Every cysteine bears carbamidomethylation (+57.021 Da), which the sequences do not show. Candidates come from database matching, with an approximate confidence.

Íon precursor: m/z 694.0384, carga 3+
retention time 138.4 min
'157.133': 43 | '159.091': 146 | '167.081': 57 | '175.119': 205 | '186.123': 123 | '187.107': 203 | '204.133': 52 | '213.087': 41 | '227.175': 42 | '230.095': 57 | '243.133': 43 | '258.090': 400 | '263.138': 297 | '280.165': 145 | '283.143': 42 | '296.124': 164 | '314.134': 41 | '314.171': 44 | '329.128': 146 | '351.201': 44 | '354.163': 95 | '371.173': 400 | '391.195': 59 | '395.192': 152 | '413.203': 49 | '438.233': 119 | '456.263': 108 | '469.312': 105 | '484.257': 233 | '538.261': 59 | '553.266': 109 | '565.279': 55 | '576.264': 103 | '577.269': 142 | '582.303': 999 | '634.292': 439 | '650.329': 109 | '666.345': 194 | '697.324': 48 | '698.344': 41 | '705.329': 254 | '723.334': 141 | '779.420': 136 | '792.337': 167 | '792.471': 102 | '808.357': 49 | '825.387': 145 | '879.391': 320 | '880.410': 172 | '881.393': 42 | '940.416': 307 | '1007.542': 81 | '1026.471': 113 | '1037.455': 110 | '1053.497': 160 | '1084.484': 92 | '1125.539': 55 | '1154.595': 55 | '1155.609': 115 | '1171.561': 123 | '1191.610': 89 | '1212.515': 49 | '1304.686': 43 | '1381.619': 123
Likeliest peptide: QELANIEKFDIILDSFGK
Est. probability: 90%
Mods: none | Molecular formula: C95H150N22O30 | Mass error: +2.2 ppm | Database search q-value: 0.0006 | Neutral mass: 2079.093 Da | Residues the ladder does not order: Q1-K8, D10-I11, G17-K18
Peak identities:
- y2, 204.133
- y3, 351.201
- y4, 438.233
- y5, 553.266
- y6, 666.345
- y7, 779.420
- y9, 1007.542
- y10, 1154.595
- y2-H2O, 186.123
- y2-NH3, 187.107
- b3-NH3, 354.163
- b5-H2O, 538.261
- b10-NH3, 1171.561

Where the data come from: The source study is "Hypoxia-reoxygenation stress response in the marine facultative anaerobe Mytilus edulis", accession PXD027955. The sample comes from Mytilus edulis. Sample conditions: material: digestive gland mitochondria; extract: phosphoprotein enrichment; treatment: hypoxia-reoxygenation (10 min anoxia, 15 min reoxygenation). Protein cleavage by trypsin. The peptides were measured on Q Exactive.